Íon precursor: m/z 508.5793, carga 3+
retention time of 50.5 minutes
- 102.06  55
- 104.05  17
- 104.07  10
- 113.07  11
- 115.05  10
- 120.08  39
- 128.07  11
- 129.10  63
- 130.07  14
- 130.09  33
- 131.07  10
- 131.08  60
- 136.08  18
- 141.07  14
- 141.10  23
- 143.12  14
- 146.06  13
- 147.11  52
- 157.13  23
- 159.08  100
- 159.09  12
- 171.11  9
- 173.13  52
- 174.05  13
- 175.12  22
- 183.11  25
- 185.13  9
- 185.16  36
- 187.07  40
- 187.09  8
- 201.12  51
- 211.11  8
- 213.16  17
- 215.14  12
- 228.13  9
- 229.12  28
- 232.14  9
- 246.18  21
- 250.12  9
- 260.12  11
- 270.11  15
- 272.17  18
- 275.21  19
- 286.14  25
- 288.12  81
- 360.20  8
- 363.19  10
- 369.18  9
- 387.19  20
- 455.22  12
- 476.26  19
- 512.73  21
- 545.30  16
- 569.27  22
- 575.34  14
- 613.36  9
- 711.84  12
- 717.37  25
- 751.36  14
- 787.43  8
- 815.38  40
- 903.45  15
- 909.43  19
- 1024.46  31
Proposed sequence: TGEVIDSAEEW[Dioxidation]KK - 85%
Calculated mass: 1522.7151 Da
Share of listed intensity explained: 48%
Backbone bonds with an ion: 9 of 12
Observed mass: 1522.716 Da
Fragment ions: 102.06 E immonium, 129.10 y1-H2O, 130.09 y1-NH3, 131.08 a2, 141.07 b2-H2O, 147.11 y1, 159.08 b2, 159.09 W immonium, 260.12 a3, 270.11 b3-H2O, 275.21 y2, 286.14 int. GEV, 288.12 b3, 369.18 b4-H2O, 387.19 b4, 455.22 y7(2+), 512.73 y8(2+), 569.27 y9(2+), 711.84 y12(2+), 751.36 y5, 909.43 y7, 1024.46 y8

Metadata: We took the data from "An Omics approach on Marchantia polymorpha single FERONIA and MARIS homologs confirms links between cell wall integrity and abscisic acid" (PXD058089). This one is from Marchantia polymorpha. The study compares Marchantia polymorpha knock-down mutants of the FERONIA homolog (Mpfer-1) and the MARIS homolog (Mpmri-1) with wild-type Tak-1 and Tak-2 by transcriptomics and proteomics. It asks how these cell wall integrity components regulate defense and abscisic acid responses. Recorded for this sample: run type: fraction series; material: thallus with rhizoids; pooled conditions: Tak-1, Tak-2, Mpfer-1, Mpmri-1; extract: strong cation exchange fractionation; fraction: SCX fraction 6. The sample was digested using trypsin. The instrument was Q Exactive Plus, and the fragmentation method was HCD.